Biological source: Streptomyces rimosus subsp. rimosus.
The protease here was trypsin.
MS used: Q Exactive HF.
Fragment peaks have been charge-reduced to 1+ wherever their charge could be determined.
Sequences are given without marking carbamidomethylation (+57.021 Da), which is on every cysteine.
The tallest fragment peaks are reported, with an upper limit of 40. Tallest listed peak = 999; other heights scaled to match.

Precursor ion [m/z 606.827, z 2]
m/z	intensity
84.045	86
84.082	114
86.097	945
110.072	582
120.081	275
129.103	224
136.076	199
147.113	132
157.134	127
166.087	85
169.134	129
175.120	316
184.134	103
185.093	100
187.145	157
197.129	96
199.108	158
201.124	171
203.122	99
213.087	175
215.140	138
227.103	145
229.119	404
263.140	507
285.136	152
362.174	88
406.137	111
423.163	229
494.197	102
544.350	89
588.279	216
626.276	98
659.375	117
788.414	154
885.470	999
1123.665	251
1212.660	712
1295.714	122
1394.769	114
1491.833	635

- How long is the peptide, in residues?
  11 amino acid residues.

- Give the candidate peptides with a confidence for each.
  LDVPEDGLNIK
Match confidence: 99%

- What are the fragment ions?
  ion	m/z
imm E-H2O	84.045
imm K-NH3	84.082
imm L/I	86.097
y1-H2O	129.103
y1	147.113
a2	201.124
b2	229.119
y5	544.350
int(PEDGLN)	626.276
y6	659.375
y7	788.414
y8	885.470

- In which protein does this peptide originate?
  Pentalenic acid synthase (SRIMR7_01710, A0ABY3YSC3), residues 395 to 405.